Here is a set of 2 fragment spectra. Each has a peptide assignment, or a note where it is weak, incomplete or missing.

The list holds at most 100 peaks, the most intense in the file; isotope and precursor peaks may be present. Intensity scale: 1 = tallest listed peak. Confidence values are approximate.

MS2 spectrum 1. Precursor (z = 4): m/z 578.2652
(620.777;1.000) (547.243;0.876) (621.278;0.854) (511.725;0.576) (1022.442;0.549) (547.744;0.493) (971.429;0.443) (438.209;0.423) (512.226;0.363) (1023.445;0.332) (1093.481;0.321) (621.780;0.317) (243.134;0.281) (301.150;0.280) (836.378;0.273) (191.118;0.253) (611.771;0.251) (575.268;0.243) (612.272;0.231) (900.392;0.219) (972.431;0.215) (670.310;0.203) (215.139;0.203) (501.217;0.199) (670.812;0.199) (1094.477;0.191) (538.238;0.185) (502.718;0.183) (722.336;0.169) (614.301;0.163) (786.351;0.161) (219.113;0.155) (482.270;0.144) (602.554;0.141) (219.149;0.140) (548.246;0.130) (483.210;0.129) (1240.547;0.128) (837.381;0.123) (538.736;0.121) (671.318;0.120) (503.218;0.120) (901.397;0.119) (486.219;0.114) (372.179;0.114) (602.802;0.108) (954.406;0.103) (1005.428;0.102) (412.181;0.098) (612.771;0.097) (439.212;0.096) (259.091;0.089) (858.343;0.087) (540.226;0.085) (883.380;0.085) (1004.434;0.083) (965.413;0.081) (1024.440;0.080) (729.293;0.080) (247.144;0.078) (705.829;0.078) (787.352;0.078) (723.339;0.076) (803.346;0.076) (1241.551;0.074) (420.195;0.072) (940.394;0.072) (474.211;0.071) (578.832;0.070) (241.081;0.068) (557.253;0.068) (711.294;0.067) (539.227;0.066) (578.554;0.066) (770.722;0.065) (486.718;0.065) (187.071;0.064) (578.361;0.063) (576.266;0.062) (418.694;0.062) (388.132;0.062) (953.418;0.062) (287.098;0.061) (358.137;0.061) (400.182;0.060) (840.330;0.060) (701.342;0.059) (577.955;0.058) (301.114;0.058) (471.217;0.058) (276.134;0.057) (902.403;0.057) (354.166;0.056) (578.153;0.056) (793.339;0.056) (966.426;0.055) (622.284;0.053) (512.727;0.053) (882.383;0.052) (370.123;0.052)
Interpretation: IEEELGDNAVFAGENFHHGD[Dehydrated]K (fairly confident)
Modified residues: dehydration on D20 | Error: -1.4 ppm
Annotation: 187.071 is internal GE; 191.118 is internal FA-CO; 215.139 is a2; 219.113 is internal FA; 219.149 is internal VF-CO; 241.081 is internal EE-H2O; 243.134 is b2; 247.144 is internal VF; 259.091 is internal EE; 276.134 is internal FAG; 287.098 is internal GDN; 301.114 is internal DNA; 301.150 is y3; 354.166 is b3-H2O; 358.137 is internal GDNA; 370.123 is internal EEE-H2O; 372.179 is b3; 388.132 is internal EEE; 400.182 is internal LGDN; 418.694 is y7^2+; 420.195 is y4-H2O; 438.209 is y4; 439.212 is y4 iso1; 474.211 is y8-H2O^2+; 483.210 is y8^2+; 501.217 is b4; 502.718 is y9-H2O^2+; 503.218 is y9-H2O^2+ iso1; 511.725 is y9^2+; 512.226 is y9^2+ iso1; 512.727 is y9^2+ iso2; 538.238 is y10-H2O^2+; 538.736 is y10-H2O^2+ iso1; 547.243 is y10^2+; 547.744 is y10^2+ iso1; 548.246 is y10^2+ iso2; 557.253 is y5-H2O; 575.268 is y5; 576.266 is y5 iso1; 611.771 is y11-H2O^2+; 612.272 is y11-H2O^2+ iso1; 612.771 is y11-H2O^2+ iso2; 614.301 is b5; 620.777 is y11^2+; 621.278 is y11^2+ iso1; 621.780 is y11^2+ iso2; 622.284 is y11^2+ iso3; 670.310 is y12^2+; 670.812 is y12^2+ iso1; 671.318 is y12^2+ iso2; 705.829 is y13^2+; 722.336 is y6; 723.339 is y6 iso1; 786.351 is b7; 787.352 is b7 iso1; 836.378 is y7; 837.381 is y7 iso1; 882.383 is b8-H2O; 900.392 is b8; 901.397 is b8 iso1; 902.403 is b8 iso2; 953.418 is b9-H2O; 954.406 is b9-NH3; 965.413 is y8; 971.429 is b9; 972.431 is b9 iso1; 1004.434 is y9-H2O; 1022.442 is y9; 1023.445 is y9 iso1; 1024.440 is y9 iso2; 1093.481 is y10; 1094.477 is y10 iso1; 1240.547 is y11; 1241.551 is y11 iso1

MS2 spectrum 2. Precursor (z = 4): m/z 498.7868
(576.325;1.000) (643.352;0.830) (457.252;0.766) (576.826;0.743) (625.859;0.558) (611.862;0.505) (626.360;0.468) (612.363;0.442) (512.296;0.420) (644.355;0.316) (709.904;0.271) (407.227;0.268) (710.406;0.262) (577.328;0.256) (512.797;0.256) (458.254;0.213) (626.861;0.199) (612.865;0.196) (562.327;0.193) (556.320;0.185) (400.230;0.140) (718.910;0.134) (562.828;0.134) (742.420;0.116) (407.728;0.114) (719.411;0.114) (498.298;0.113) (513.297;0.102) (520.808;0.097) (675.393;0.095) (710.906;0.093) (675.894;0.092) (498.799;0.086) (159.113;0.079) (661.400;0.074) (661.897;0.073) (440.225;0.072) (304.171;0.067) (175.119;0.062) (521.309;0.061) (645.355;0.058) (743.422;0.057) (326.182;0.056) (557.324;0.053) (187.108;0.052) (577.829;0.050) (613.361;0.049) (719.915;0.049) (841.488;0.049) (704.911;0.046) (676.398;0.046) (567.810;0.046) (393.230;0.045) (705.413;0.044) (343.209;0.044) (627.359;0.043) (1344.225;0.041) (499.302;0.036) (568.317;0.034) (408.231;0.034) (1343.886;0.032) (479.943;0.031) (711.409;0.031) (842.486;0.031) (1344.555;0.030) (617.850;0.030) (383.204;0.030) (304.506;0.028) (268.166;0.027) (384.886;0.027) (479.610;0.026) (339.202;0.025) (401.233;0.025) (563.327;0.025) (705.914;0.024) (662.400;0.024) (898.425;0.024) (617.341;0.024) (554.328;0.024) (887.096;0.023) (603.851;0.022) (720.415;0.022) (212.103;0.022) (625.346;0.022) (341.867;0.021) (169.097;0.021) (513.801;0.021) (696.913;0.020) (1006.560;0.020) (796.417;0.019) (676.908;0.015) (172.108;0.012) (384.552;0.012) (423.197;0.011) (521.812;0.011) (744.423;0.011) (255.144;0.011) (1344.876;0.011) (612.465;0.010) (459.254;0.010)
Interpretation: GR[Dimethyl]GGRGPFPLQVVSVGGPAR (doubtful) or GRGGR[Dimethyl]GPFPLQVVSVGGPAR (doubtful)
The site of the modification is ambiguous.
Annotation (first sequence): 159.113 is internal VS-CO; 169.097 is internal PA; 172.108 is y3^2+; 175.119 is y1; 187.108 is internal VS; 212.103 is internal GGP; 304.171 is b9^3+; 304.506 is b9^3+ iso1; 326.182 is y3-NH3; 339.202 is internal PLQ; 341.867 is b10^3+; 343.209 is y3; 383.204 is y4-NH3; 384.552 is b11^3+; 400.230 is y4; 401.233 is y4 iso1; 407.227 is b8^2+; 407.728 is b8^2+ iso1; 408.231 is b8^2+ iso2; 440.225 is y5-NH3; 457.252 is y5; 458.254 is internal RGPF; 459.254 is internal RGPF iso1; 479.610 is b14^3+; 479.943 is b14^3+ iso1; 556.320 is y6; 557.324 is y6 iso1; 567.810 is b11-NH3^2+; 576.325 is b11^2+; 576.826 is b11^2+ iso1; 577.328 is b11^2+ iso2; 577.829 is b11^2+ iso3; 617.341 is b12-NH3^2+; 625.346 is y7-H2O; 625.859 is b12^2+; 626.360 is b12^2+ iso1; 626.861 is b12^2+ iso2; 627.359 is b12^2+ iso3; 643.352 is y7; 644.355 is y7 iso1; 645.355 is y7 iso2; 675.393 is b13^2+; 675.894 is b13^2+ iso1; 676.398 is b13^2+ iso2; 709.904 is b14-H2O^2+; 710.406 is b14-H2O^2+ iso1; 710.906 is b14-H2O^2+ iso2; 711.409 is b14-H2O^2+ iso3; 718.910 is b14^2+; 719.411 is b14^2+ iso1; 719.915 is b14^2+ iso2; 720.415 is b14^2+ iso3; 742.420 is y8; 743.422 is y8 iso1; 744.423 is y8 iso2; 796.417 is b8-NH3; 841.488 is y9; 842.486 is y9 iso1; 1006.560 is b10-NH3

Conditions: This sample is of Homo sapiens origin. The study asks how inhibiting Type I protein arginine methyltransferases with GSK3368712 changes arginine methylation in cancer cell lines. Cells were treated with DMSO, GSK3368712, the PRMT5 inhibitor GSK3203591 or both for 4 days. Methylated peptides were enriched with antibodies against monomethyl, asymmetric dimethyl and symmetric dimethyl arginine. Protease for the digest: trypsin. Fragmentation = HCD.